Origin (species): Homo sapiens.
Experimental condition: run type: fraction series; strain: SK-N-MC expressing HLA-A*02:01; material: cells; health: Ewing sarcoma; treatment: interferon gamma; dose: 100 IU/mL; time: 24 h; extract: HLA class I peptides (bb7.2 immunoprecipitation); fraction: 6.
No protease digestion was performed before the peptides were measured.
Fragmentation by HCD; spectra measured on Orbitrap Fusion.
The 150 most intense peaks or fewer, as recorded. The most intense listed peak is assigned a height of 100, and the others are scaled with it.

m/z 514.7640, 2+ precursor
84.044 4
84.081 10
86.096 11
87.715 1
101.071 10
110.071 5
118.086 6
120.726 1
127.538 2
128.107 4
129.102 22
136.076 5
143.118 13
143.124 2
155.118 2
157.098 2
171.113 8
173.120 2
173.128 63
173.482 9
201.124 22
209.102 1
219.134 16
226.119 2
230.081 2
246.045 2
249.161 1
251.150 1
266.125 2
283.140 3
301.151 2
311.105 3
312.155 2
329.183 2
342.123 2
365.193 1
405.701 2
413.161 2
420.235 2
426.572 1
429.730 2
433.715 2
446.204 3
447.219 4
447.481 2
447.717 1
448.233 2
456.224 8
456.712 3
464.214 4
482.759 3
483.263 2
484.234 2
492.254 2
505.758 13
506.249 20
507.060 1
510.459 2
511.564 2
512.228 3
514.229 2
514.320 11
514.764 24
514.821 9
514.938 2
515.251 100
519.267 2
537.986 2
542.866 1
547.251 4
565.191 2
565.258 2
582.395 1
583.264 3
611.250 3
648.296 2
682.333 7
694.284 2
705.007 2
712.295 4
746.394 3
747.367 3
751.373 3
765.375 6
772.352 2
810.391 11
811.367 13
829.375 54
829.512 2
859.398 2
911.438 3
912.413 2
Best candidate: GIM(ox)GHAVQTV - 0.99
Chemical formula: C43H73N13O14S
Theoretical neutral mass: 1027.5121 Da
Bond coverage: 6 of 9
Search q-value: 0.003
Neutral mass: 1027.513 Da
Interpreted peaks: 84.04 -> imm Q-NH3, 86.10 -> imm L/I, 101.07 -> imm Q, 110.07 -> imm H, 118.09 -> y1, 143.12 -> a2, 171.11 -> b2, 201.12 -> y2-H2O, 219.13 -> y2, 266.13 -> int GHA, 329.18 -> y3-H2O, 342.12 -> int M(ox)GH, 365.19 -> int GHAV, 405.70 -> b8++, 413.16 -> int M(ox)GHA, 447.22 -> b9-H2O++, 447.72 -> b9-H2O++ 13C, 448.23 -> b5-CH4SO, 456.22 -> b9++, 484.23 -> a5, 505.76 -> prec-H2O++, 506.25 -> prec-NH3++, 512.23 -> b5, 514.76 -> prec++, 519.27 -> b6-CH4SO, 565.26 -> b6-H2O, 583.26 -> b6, 682.33 -> b7, 746.39 -> b8-CH4SO, 810.39 -> b8, 911.44 -> b9
Probably mixed in: TVGDKYM(ox)TV/2 at m/z 515.25, with 772.35 -> y6, 811.37 -> b7, 829.38 -> y7, 912.41 -> b8